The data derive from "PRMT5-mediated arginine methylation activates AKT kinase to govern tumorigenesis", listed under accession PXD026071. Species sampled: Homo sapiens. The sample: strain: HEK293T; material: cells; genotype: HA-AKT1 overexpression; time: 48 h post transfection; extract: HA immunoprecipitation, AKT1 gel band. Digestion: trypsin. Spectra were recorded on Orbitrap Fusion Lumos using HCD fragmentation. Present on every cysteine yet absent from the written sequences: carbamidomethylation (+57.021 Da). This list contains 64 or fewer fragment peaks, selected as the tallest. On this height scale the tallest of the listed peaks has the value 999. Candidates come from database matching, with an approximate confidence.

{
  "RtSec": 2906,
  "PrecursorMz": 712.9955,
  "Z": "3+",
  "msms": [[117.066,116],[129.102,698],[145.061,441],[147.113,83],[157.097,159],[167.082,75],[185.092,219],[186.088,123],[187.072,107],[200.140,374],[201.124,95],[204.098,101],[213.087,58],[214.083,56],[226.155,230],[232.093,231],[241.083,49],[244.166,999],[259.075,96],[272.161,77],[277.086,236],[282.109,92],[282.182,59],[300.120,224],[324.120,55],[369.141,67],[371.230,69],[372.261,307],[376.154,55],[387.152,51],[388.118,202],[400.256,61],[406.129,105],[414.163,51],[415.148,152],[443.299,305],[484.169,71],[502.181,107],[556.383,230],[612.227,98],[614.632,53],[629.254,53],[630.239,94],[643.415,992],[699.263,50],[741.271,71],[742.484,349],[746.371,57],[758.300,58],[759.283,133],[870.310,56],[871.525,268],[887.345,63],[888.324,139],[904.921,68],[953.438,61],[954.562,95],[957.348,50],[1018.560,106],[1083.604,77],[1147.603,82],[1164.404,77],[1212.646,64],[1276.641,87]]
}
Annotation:
y1 +K	147.113
y2 +P	244.166
y3 +K	372.261
y4 +A	443.299
y5 +L	556.383
y6 +S	643.415
y7 +V	742.484
y8 +E	871.525
y9 +M[+15.9949]	1018.560
y10 +E	1147.603
y11 +E	1276.641
y14²⁺ +SGA	746.371
y17²⁺ +SDN[+0.9840]	904.921
y18²⁺ +P	953.438
b2 +SG	145.061
b3 +S	232.093
y1-H2O	129.102
y2-H2O	226.155
y9-CH4SO	954.562
y10-CH4SO	1083.604
y11-CH4SO	1212.646
b3-H2O	214.083
a2	117.066
a3	204.098
int. SP-CO	157.097
int. SP-H2O	167.082
int. SP	185.092
int. AK	200.140
int. SL	201.124
int. EM[+15.9949]-H2O	259.075
int. SLA	272.161
int. EM[+15.9949]	277.086
int. PSD-H2O	282.109
int. PSD	300.120
int. VSLA	371.230
int. M[+15.9949]EV	376.154
int. SPSD	387.152
int. EEM[+15.9949]-H2O	388.118
int. SLAK	400.256
int. EEM[+15.9949]	406.129
int. PSDN[+0.9840]	415.148
int. PSDN[+0.9840]S	502.181
ID: SGSPSDN[+0.9840]SGAEEM[+15.9949]EVSLAKPK (confidence 95%)
Calculated mass: 2135.9529 Da; Error: +5.5 ppm; Matched intensity: 84%; Cleavages seen: 15 of 20; Species: Homo sapiens; Neutral mass: 2135.965 Da